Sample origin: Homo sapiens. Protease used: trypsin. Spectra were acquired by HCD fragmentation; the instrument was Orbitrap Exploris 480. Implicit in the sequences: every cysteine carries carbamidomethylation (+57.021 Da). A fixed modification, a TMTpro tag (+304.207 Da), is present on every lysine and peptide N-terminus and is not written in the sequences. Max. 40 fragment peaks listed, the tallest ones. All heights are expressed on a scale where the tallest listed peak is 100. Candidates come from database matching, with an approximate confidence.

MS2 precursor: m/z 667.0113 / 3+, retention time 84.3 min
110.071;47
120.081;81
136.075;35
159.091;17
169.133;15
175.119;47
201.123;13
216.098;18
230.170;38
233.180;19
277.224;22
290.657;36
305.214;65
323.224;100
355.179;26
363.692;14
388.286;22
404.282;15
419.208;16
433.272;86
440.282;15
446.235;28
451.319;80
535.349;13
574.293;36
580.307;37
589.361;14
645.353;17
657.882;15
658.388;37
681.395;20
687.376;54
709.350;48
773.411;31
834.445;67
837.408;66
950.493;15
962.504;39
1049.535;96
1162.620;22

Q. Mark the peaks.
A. y1 175.119, y4 446.235, y5 574.293, y6 687.376, y7 834.445, y8 962.504, y9 1049.535, y10 1162.620, b1 433.272, b2 580.307, b3 709.350, b4 837.408, b5 950.493, b3-CH4SO 645.353, b4-CH4SO 773.411, internal-IS 201.123, internal-SQ 216.098, immonium F 120.081, whole tag 305.214

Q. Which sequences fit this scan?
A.
1. QM[+15.9949]EQISQFLQAAER [almost certain, 99%]

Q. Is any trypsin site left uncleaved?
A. No, none.